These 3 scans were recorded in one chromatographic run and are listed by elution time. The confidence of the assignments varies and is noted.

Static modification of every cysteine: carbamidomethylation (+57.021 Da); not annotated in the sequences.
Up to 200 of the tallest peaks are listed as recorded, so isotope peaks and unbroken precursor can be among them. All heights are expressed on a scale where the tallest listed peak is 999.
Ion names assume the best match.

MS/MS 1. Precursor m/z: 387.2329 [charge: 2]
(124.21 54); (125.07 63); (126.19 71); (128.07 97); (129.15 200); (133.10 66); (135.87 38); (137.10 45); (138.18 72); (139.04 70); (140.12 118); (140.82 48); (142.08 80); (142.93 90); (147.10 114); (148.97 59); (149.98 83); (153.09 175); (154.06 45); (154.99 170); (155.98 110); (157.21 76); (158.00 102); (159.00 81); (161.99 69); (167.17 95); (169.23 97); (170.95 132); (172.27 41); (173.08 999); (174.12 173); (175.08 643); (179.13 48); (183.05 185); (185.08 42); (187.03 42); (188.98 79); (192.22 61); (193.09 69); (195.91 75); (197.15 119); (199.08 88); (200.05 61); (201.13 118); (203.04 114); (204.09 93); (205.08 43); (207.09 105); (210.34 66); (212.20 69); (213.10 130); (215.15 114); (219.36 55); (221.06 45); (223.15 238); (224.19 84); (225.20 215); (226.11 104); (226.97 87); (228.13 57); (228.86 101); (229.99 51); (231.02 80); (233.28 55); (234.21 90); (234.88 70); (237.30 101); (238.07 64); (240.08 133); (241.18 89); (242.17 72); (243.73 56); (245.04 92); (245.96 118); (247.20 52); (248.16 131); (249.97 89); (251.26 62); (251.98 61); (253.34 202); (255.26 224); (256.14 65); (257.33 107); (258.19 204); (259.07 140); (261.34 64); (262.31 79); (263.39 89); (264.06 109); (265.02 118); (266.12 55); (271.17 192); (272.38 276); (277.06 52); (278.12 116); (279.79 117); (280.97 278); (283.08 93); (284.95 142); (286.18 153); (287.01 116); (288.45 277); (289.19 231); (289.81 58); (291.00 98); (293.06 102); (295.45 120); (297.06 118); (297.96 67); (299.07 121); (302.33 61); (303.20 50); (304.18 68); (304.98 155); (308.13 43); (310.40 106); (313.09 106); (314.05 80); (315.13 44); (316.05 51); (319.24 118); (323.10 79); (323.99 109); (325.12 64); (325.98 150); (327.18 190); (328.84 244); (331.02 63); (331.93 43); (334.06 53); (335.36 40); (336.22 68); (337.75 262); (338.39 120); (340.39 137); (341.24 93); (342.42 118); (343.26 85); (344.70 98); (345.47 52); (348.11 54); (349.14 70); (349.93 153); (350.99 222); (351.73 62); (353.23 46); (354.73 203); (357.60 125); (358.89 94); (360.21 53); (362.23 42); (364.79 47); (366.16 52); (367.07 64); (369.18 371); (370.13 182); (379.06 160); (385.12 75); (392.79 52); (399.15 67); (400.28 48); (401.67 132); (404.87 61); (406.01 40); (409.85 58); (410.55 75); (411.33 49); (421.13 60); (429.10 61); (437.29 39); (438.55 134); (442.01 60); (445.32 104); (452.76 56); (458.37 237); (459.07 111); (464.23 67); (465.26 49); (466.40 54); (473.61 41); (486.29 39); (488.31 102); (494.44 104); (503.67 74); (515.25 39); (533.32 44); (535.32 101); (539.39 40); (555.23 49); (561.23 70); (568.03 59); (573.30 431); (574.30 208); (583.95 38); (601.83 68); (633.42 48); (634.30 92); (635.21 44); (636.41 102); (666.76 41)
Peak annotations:
mz,ion
173.08,a2
175.08,y1
573.30,y5
458.37,y4
574.30,y5 iso1
183.05,b2-18
201.13,b2
486.29,b5
Top candidate: SLDGLIR (85%); alternatively something else (15%)

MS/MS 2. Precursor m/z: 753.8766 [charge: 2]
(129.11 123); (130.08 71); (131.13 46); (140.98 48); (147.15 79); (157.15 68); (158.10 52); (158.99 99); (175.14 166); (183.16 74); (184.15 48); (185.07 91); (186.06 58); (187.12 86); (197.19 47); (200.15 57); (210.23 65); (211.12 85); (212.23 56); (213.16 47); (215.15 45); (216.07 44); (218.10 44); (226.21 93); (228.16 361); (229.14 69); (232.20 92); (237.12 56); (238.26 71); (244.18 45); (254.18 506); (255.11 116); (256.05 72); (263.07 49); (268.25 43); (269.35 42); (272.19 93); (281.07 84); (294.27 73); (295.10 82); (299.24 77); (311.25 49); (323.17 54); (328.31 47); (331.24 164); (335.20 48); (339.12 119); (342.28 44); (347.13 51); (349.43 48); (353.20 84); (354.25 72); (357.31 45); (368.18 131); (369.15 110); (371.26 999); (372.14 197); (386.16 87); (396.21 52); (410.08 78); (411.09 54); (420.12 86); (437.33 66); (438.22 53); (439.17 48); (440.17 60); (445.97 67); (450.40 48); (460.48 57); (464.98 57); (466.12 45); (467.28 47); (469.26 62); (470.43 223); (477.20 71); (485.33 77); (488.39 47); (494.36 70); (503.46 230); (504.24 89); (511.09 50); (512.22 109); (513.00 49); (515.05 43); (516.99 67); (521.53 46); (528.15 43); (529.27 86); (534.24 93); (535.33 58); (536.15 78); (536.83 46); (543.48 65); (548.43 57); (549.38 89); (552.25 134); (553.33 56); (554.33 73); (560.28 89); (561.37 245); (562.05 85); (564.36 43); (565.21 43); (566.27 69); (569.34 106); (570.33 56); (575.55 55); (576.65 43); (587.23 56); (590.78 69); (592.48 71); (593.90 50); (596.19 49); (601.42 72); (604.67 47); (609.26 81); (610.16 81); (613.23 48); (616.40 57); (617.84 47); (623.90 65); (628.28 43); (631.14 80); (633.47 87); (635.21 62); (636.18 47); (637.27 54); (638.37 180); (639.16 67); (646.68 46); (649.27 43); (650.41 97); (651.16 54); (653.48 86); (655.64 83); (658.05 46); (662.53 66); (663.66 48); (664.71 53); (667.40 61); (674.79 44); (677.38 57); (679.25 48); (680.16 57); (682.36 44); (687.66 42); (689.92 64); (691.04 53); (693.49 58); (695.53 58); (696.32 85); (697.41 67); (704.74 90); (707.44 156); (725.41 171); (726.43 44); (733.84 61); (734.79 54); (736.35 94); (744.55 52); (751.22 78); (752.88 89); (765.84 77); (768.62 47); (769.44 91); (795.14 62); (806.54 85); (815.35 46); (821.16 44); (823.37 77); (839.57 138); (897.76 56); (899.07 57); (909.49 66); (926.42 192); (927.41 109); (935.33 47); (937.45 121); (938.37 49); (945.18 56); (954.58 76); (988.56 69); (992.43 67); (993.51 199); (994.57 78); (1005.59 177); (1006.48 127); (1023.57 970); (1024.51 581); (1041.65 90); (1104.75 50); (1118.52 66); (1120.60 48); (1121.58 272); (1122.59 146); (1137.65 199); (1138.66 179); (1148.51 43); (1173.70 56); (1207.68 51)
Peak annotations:
mz,ion
371.26,y3
1023.57,y10-98
1024.51,y9
254.18,b3-18
1121.58,y10
561.37,y10^2
470.43,y4
1137.65,y11-98
372.14,y3 iso1
638.37,y6-98
1138.66,y11-98 iso1
725.41,y7-98
175.14,y1
1122.59,y10 iso1
839.57,y8-98
552.25,b6-18 or y10-18^2
368.18,b4-18
937.45,y8
569.34,y5
158.99,b2
736.35,y6
272.19,b3
386.16,b4
353.20,y3-18
157.15,y1-18
1118.52,b11-18
244.18,a3
726.43,y7-98 iso1
Top candidate: GTINPSNSS[Phospho]VVPVR (70%); alternatively GTINPSNS[Phospho]SVVPVR (25%)

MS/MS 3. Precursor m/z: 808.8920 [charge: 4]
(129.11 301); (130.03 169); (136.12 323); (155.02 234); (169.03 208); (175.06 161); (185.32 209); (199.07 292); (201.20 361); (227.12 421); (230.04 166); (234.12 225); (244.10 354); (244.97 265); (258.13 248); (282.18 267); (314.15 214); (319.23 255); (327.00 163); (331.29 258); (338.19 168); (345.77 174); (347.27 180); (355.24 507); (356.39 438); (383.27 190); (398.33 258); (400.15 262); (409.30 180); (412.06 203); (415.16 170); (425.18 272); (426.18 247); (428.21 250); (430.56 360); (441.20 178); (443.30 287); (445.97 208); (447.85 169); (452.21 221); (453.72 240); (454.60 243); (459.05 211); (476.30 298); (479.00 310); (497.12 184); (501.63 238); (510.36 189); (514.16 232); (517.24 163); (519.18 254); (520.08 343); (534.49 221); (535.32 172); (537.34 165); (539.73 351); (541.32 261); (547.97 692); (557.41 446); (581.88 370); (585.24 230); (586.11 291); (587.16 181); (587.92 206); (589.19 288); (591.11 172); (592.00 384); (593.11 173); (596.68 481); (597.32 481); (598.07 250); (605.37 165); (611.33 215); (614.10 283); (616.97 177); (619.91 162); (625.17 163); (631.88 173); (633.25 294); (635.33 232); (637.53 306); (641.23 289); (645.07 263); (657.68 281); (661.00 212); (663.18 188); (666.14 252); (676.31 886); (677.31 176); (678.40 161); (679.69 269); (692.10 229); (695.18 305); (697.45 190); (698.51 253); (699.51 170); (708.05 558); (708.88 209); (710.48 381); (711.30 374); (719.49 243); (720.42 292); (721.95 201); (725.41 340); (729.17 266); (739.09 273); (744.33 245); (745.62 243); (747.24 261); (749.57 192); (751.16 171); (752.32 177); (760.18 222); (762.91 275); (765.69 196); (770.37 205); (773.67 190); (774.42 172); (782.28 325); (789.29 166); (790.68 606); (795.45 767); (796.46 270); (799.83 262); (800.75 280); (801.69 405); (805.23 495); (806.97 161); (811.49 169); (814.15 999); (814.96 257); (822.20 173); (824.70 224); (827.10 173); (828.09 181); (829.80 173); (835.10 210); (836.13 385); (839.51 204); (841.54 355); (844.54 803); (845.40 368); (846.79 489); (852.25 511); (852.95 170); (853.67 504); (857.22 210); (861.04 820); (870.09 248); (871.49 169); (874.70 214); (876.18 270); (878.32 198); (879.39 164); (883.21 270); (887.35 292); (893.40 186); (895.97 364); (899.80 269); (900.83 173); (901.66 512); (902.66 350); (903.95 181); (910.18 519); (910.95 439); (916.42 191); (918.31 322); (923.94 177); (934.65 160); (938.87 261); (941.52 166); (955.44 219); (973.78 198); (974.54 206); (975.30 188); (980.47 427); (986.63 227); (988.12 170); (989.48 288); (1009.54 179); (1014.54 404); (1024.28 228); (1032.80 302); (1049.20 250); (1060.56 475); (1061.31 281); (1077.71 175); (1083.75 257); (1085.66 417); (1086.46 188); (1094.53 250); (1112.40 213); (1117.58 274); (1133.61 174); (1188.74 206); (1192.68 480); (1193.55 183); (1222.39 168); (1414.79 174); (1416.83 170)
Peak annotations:
mz,ion
676.31,y6
861.04,b15-98^2
547.97,b9-98^2
708.05,y13^2
910.18,b15^2
853.67,b14^2
596.68,b9^2 or b10-98^2
1192.68,b9
1060.56,y10
980.47,b7
710.48,b12-98^2
918.31,y8
695.18,b11^2
129.11,a1 or y1-18
476.30,y4
989.48,y9
1094.53,b9-98
234.12,y2
1188.74,y11
1193.55,b9 iso1
347.27,y3
677.31,y6 iso1
1414.79,y13
605.37,y5
Top candidate: RRFSS[Phospho]EHPDPVETSIPEQAAEIAEELSK (50%); alternatively RRFS[Phospho]SEHPDPVETSIPEQAAEIAEELSK (45%)

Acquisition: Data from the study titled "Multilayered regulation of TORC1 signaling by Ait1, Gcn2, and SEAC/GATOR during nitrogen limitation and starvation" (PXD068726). The sample was taken from Saccharomyces cerevisiae. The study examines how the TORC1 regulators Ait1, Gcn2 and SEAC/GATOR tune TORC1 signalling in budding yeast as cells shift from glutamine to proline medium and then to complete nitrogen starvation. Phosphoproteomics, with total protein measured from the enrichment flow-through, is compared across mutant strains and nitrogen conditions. Cleaved with trypsin. Which instrument? Orbitrap Fusion Lumos. MS2 resolution: low (0.5 m/z tolerance).